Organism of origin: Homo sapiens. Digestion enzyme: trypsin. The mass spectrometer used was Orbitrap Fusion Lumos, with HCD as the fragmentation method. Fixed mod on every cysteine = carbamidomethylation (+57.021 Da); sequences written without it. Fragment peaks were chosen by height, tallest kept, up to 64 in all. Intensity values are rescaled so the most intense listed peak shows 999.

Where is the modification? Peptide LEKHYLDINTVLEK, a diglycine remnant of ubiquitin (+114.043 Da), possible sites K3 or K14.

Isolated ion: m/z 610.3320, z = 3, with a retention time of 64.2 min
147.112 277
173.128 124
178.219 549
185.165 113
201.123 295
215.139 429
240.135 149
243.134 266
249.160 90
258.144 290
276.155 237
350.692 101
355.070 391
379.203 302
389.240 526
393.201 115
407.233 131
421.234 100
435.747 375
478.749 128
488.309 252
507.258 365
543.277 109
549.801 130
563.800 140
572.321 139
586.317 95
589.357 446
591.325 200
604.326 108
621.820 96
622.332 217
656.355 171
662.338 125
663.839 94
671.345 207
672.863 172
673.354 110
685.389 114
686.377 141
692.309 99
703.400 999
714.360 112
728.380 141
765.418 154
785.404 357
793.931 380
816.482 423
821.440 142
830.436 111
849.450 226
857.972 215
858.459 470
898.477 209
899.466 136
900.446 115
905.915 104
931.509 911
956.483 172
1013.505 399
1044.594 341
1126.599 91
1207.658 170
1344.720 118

LEK(+114.04)HYLDINTVLEK, with K3 as the site. Agreement with y3 at 389.240, y5 at 589.357 and y8 at 931.509 is found for K3 but not for K14.

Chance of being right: 0.99
Ions assigned:
147.112,y1
276.155,y2
389.240,y3
488.309,y4
589.357,y5
703.400,y6
816.482,y7
931.509,y8
1044.594,y9
1207.658,y10
1344.720,y11
672.863,y11^2
793.931,y12^2
858.459,y13^2
243.134,b2
622.332,b4
393.201,b5^2
898.477,b6
1013.505,b7
507.258,b7^2
1126.599,b8
563.800,b8^2
671.345,b10^2
258.144,y2-18
685.389,y6-18
686.377,y6-17
849.450,y13-18^2
662.338,b10-18^2
215.139,a2
173.128,internal TV-28
201.123,internal TV
656.355,internal K(+114.04)HYL